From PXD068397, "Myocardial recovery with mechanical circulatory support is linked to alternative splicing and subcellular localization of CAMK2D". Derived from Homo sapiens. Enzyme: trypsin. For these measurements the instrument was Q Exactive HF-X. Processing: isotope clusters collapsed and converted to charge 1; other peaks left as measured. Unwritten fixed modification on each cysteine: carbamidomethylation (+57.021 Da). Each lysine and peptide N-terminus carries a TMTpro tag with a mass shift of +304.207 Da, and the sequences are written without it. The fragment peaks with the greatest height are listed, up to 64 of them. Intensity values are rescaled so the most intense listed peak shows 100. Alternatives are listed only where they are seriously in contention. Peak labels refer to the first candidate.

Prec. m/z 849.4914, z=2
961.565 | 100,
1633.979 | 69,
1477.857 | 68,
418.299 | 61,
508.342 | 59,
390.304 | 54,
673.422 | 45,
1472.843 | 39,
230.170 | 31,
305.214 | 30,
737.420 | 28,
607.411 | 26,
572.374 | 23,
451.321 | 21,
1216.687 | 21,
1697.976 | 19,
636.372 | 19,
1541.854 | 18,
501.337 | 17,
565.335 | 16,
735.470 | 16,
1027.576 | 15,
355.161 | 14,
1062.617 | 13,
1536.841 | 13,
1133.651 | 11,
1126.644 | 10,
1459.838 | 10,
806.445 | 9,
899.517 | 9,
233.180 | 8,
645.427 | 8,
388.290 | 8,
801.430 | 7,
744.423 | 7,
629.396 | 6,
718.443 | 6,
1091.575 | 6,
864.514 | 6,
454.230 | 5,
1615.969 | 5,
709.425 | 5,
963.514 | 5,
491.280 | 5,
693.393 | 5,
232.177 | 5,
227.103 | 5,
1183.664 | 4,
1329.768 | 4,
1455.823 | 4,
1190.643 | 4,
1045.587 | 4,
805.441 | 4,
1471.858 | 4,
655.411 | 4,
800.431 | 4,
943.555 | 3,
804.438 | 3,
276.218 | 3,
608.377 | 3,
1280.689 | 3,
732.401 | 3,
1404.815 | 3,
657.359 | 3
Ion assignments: 227.103 [int. PE] | 305.214 [intact tag] | 355.161 [int. PEQ] | 390.304 [a1] | 418.299 [b1] | 451.321 [y1] | 454.230 [int. PEQV] | 501.337 [b2-CH4SO] | 508.342 [y2] | 565.335 [b2] | 572.374 [b3-CH4SO] | 607.411 [y3] | 608.377 [a3] | 636.372 [b3] | 673.422 [b4-CH4SO] | 709.425 [a4] | 718.443 [y4-NH3] | 735.470 [y4] | 737.420 [b4] | 864.514 [y5] | 899.517 [b6-CH4SO] | 943.555 [y6-H2O] | 961.565 [y6] | 963.514 [b6] | 1027.576 [b7-CH4SO] | 1045.587 [y7-NH3] | 1062.617 [y7] | 1091.575 [b7] | 1126.644 [b8-CH4SO] | 1133.651 [y8] | 1183.664 [b9-CH4SO] | 1190.643 [b8] | 1216.687 [y9-CH4SO] | 1280.689 [y9] | 1697.976 [parent]
Candidate: IM(+15.99)ATPEQVGK
Certainty: 99%
Chemical formula: C62[13C]14H130N14[15N]4O22S; Bonds covered: 9 of 9; Taxon: Homo sapiens; Precursor neutral mass: 1696.968 Da